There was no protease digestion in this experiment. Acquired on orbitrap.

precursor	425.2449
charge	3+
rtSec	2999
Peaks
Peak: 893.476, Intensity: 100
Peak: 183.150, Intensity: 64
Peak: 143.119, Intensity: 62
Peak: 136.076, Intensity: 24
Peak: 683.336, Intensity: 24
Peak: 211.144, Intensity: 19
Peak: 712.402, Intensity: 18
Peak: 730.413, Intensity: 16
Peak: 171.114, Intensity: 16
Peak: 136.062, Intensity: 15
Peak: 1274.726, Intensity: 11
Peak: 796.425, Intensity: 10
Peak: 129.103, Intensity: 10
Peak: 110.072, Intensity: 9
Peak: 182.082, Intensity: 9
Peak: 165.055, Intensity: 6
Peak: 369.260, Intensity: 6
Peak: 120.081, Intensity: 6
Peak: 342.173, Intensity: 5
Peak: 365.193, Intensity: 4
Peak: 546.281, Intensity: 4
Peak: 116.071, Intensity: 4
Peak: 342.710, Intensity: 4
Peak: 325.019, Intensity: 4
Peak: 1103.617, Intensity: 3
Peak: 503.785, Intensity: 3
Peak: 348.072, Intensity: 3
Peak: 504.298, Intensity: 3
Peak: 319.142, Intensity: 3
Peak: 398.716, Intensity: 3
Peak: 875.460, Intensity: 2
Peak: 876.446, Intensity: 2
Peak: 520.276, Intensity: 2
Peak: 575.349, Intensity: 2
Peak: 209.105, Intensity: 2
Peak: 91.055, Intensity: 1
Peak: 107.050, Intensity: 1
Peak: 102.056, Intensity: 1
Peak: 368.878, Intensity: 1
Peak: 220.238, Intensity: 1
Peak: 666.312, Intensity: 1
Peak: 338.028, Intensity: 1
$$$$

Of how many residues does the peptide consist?
A total of 11 residues.

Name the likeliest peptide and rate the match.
{"AVPLPLHRAHY": "near certain, 99%"}

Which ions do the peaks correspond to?
182.082: y1; 319.142: y2; 546.281: y4; 683.336: y5; 342.173: y5^2+; 796.425: y6; 398.716: y6^2+; 893.476: y7; 503.785: y8^2+; 1103.617: y9; 171.114: b2; 666.312: y5-17; 876.446: y7-17; 143.119: a2; 183.150: int. PL-28; 209.105: int. AH; 211.144: int. PL; 712.402: int. PLHRAH; 110.072: imm. H; 136.076: imm. Y

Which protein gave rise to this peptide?
Alpha-2-HS-glycoprotein (AHSG, P12763, Bos taurus), residues 299 to 309.

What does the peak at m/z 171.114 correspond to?
m/z 171.114 represents b2, namely the first 2 residues (AV), charge 1+.

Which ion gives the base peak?
m/z: 893.476 | Ion: y7 | Description: the last 7 residues (PLHRAHY), charge 1+